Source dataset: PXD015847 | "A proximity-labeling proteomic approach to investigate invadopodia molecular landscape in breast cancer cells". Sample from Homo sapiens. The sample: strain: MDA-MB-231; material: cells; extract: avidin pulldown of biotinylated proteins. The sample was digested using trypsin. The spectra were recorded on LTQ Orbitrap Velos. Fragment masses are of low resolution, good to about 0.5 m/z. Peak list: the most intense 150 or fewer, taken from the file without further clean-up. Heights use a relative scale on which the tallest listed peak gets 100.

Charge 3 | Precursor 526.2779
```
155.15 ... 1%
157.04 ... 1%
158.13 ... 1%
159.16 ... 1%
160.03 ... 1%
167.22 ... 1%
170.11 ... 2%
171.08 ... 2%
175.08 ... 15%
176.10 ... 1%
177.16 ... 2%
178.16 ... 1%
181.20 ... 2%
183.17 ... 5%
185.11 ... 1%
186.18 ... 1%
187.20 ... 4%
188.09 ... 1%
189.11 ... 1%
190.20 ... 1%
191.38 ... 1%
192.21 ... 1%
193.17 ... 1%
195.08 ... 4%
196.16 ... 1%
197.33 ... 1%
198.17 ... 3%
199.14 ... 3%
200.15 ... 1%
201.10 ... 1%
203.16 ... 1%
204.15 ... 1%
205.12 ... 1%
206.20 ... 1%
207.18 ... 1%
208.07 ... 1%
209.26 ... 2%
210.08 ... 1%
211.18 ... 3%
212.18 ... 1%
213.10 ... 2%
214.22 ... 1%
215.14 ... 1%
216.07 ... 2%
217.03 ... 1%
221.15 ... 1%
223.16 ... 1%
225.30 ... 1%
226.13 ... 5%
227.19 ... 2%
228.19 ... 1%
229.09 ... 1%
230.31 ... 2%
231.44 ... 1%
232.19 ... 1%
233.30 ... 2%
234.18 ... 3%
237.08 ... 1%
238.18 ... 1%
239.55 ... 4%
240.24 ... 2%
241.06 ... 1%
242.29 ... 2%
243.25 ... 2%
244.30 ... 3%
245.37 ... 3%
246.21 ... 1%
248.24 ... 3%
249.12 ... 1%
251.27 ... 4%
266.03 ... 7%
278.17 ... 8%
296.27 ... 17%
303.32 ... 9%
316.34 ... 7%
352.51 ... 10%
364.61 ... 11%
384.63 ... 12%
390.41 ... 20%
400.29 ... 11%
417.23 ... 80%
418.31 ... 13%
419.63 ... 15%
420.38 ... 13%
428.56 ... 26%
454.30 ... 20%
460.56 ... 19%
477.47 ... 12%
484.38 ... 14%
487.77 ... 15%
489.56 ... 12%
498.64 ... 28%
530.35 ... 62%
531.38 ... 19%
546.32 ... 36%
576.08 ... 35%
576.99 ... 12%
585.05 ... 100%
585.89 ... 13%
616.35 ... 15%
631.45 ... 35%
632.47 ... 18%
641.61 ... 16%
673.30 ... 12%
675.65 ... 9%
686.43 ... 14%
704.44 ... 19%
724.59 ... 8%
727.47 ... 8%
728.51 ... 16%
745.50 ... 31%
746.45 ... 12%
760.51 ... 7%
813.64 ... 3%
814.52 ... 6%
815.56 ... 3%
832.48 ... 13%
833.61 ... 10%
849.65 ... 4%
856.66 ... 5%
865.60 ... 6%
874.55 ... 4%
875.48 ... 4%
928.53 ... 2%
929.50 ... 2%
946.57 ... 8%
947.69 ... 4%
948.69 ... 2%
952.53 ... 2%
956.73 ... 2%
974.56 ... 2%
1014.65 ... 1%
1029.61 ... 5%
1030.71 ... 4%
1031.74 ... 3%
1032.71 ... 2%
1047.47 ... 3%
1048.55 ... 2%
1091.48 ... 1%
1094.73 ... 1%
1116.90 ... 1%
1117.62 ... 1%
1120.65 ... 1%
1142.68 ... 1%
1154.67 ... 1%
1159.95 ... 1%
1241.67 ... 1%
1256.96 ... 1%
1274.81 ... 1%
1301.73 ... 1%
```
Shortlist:
* ES(-h2o)PLHGTQNTINKR (80%)
* E(-h2o)SPLHGTQNTINKR (5%)
The peaks do not settle the modification site.
Organism: Gallus gallus
Observed mass: 1575.812 Da
Fragment annotation (first sequence): 171.08 a2, 175.08 y1, 199.14 b2, 278.17 b3-H2O, 296.27 b3, 303.32 y2, 316.34 y5^2, 390.41 y10^3, 400.29 y3-NH3, 417.23 y3, 418.31 y3 M+1, 460.56 y12^3, 487.77 y8^2, 530.35 y4, 531.38 y4 M+1, 546.32 b5, 576.08 y10-H2O^2, 585.05 y10^2, 631.45 y5, 632.47 y5 M+1, 641.61 y11^2, 704.44 b7, 724.59 y13^2, 727.47 y6-H2O, 728.51 y6-NH3, 745.50 y6, 746.45 y6 M+1, 814.52 b8-H2O, 815.56 b8-H2O M+1, 832.48 b8, 929.50 b9-NH3, 946.57 b9, 947.69 b9 M+1, 974.56 y8, 1029.61 b10-H2O, 1030.71 b10-H2O M+1, 1047.47 b10